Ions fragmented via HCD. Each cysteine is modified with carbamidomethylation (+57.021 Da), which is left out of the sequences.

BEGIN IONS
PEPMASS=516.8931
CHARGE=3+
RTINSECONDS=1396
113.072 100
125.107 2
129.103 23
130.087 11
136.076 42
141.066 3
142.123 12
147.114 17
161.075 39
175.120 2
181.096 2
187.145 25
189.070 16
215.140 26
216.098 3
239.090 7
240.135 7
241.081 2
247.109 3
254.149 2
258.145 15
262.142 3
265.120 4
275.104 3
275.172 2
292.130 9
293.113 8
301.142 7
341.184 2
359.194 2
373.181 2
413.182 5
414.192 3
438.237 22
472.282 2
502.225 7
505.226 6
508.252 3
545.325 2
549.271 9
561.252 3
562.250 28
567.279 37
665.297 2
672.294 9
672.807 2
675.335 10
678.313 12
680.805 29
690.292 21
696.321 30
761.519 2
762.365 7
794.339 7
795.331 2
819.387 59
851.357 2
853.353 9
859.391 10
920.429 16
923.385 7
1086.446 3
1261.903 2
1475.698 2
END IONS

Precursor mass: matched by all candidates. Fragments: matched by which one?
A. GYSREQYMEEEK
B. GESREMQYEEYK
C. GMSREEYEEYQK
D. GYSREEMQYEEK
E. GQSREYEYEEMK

C
b and y ions matched in the spectrum: 1 for A, 3 for B, 11 for C, 3 for D and 1 for E.

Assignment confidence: 99%
Identified fragments:
147.114,y1
275.172,y2
438.237,y3
567.279,y4
696.321,y5
859.391,y6
680.805,y10(2+)
189.070,b2
561.252,b5
690.292,b6
853.353,b7
129.103,y1-H2O
130.087,y1-NH3
258.145,y2-NH3
549.271,y4-H2O
678.313,y5-H2O
672.294,y10-NH3(2+)
414.192,b4-H2O
161.075,a2
265.120,EY-CO internal
275.104,EY-H2O internal
292.130,YQ internal
293.113,EY internal
502.225,SREE internal
136.076,imm. Y